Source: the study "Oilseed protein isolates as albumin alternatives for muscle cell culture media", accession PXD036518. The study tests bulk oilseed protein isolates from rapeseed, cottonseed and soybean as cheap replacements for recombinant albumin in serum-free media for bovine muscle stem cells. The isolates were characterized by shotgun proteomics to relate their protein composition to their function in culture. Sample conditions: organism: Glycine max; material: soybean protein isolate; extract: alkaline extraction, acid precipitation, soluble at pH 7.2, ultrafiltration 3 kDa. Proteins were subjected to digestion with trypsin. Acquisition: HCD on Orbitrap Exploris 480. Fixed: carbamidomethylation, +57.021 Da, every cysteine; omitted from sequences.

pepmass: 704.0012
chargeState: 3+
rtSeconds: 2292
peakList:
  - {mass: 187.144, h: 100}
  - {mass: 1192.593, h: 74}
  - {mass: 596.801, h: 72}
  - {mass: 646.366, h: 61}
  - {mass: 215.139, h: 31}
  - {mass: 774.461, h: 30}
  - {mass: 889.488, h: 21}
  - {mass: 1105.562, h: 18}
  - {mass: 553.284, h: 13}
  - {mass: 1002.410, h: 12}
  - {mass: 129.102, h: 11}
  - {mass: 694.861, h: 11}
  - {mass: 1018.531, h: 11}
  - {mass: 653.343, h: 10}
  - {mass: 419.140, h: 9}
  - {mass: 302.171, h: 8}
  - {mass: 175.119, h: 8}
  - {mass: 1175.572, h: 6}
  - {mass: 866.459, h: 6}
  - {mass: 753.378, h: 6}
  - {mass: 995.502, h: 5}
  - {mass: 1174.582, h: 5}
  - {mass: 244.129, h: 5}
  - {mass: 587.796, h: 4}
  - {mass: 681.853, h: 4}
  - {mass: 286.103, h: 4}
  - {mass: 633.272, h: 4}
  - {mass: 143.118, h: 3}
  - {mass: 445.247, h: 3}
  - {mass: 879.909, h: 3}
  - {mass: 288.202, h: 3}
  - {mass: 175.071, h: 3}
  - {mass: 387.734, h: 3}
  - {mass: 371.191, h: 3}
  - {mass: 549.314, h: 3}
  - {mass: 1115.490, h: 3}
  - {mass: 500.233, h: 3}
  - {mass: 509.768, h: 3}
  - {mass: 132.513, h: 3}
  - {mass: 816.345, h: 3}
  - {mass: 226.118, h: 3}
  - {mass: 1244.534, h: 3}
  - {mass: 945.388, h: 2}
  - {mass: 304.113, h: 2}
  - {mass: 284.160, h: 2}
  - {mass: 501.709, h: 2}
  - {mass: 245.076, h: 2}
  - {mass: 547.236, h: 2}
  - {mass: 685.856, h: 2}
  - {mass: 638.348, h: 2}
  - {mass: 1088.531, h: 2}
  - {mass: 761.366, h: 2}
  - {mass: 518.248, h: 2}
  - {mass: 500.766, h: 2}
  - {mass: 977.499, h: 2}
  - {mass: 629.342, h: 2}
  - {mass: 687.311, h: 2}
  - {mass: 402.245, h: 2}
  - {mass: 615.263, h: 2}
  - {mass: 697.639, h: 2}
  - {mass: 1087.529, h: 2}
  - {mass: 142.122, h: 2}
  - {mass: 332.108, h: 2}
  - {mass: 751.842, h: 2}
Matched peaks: y5 = 638.348, y6 +D = 753.378, y7 +I = 866.459, y8 +E = 995.502, b7 = 687.311, b8 +E = 816.345, b9 +E = 945.388, b10 +G = 1002.410, b10 2+ = 501.709, b11 +I = 1115.490, b12 +E = 1244.534, y1-H2O = 129.102, y8-H2O = 977.499
Best candidate: SGGERAEEEGIEIDESKFK
Posterior probability: 90%
Alternative assignments: -
Precursor mass error: -2.1 ppm
Intensity explained: 9%
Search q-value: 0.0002
Source protein: Protein SLE1 (SLE1, I1N2Z5)
Residues: 92-110
Measured neutral mass: 2108.982 Da
Residues whose order the peaks leave open: S1-E7, E15-K19
Likely also present: TISSEDKPFNLR/2 at m/z 703.87, with y1 = 175.119, b2 = 215.139, y2 = 288.202, b3 = 302.171, y3 = 402.245, b5 = 518.248, y4 = 549.314, b6 = 633.272, y5 = 646.366, b7 = 761.366, y6 = 774.461, y7 = 889.488, y8 = 1018.531, y9 = 1105.562, y10 = 1192.593